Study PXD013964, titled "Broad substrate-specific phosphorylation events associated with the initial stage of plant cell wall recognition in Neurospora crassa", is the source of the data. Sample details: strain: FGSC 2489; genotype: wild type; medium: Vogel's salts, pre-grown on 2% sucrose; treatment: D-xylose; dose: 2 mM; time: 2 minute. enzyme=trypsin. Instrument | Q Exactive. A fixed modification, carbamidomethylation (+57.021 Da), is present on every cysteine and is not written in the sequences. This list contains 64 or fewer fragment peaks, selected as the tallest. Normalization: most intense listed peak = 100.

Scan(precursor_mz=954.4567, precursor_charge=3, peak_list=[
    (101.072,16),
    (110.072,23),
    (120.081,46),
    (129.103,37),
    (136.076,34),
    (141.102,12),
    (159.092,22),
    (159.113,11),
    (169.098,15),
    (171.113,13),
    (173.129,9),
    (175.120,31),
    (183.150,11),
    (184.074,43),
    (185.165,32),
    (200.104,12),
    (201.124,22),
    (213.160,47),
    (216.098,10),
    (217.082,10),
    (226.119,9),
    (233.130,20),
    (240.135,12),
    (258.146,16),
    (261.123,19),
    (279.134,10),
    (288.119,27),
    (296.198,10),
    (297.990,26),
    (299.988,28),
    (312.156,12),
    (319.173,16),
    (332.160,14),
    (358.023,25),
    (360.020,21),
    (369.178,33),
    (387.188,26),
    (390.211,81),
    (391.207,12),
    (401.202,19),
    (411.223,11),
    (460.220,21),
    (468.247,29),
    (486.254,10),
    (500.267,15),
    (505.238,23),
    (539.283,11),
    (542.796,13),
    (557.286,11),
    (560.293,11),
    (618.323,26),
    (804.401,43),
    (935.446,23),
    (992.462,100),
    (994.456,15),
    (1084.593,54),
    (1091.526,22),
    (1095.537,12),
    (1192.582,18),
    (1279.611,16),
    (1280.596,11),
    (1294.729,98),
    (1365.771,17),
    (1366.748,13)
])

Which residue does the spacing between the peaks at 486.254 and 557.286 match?
The residue matching the gap of 71.032 is alanine (A), residue mass 71.037.

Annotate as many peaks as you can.
992.462 → y(9)
390.211 → y(4)
804.401 → y(7)
136.076 → Imm-Y
369.178 → b(4)-H2O
175.120 → y(1)
468.247 → b(5)-H2O
618.323 → y(6)
387.188 → b(4)
505.238 → y(5)
935.446 → b(9)
159.092 → Imm-W
1091.526 → y(10)
460.220 → PYAQ internal
1192.582 → y(11)
258.146 → a(3)
1279.611 → y(12)
319.173 → y(3)
101.072 → Imm-Q
332.160 → PYA internal
557.286 → b(6)
539.283 → b(6)-H2O
486.254 → b(5)
216.098 → AGS internal

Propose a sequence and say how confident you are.
1. N[Deamidated]GLTVASQYSPYAQTSTVGMWIDAGSR: 95%